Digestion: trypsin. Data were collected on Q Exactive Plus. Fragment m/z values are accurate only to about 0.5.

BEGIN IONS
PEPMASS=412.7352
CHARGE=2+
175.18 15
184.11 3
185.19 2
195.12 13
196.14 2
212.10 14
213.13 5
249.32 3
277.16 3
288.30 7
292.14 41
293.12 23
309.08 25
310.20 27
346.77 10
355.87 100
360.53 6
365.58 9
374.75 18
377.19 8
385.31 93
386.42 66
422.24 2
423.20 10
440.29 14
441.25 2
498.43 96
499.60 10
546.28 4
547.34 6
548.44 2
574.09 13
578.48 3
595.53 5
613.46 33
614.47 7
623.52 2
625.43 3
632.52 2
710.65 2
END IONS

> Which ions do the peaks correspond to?
mz,ion
175.18,y1
184.11,a2
195.12,b2-NH3
212.10,b2
288.30,y2
309.08,b3-H2O
310.20,b3-NH3
346.77,y6-H2O^2
355.87,y6^2
385.31,y3
422.24,b4-H2O
423.20,b4-NH3
440.29,b4
441.25,b4 13C
498.43,y4
499.60,y4 13C
595.53,y5-H2O
613.46,y5
614.47,y5 13C
632.52,b6-H2O

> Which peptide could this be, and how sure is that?
NPDIPLR, confident, 99%

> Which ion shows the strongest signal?
m/z 355.87 is assigned as y6^2, that is, the last 6 residues (PDIPLR), charge 2+.

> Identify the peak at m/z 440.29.
It is b4 at m/z 440.29: the first 4 residues (NPDI), charge 1+.

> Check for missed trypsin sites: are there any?
Missed cleavages: none.